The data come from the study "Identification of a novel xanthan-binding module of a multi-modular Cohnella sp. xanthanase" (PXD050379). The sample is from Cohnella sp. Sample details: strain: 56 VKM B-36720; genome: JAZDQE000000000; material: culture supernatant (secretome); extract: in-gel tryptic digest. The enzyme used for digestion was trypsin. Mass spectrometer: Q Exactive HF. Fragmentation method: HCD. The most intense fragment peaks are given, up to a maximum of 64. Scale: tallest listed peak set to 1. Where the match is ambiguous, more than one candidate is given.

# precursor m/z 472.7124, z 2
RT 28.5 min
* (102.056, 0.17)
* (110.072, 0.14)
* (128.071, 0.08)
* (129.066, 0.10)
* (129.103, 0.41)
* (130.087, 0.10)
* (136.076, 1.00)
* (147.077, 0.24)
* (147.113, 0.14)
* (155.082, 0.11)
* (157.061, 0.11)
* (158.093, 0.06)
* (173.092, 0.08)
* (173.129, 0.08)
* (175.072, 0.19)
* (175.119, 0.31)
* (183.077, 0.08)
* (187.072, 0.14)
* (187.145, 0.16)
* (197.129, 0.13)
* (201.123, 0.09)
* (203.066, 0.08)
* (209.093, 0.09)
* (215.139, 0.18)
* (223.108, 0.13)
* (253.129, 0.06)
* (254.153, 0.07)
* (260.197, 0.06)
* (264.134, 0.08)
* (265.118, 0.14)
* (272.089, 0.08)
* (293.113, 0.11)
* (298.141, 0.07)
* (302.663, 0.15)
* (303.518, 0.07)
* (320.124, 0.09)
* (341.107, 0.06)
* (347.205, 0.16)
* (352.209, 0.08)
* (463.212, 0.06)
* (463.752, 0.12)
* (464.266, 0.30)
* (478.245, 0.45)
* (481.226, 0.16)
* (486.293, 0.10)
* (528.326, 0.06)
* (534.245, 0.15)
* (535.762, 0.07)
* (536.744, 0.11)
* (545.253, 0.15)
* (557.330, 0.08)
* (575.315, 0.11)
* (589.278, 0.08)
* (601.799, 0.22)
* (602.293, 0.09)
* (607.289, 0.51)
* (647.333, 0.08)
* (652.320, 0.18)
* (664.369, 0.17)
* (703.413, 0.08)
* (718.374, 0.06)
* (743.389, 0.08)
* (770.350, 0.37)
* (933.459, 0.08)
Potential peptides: {"SSYEMTAR": 0.99}
Mods: none
Molecular formula: C38H61N11O15S
Precursor error: +3.5 ppm
Share of listed intensity explained: 39%
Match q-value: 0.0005
Explained peaks: 175.119: y1 | 347.205: y3 | 478.245: y4 | 607.289: y5 | 770.350: y6 | 175.072: b2 | 158.093: y1-NH3 | 589.278: y5-H2O | 157.061: b2-H2O | 320.124: b3-H2O | 147.077: a2 | 102.056: E immonium | 136.076: Y immonium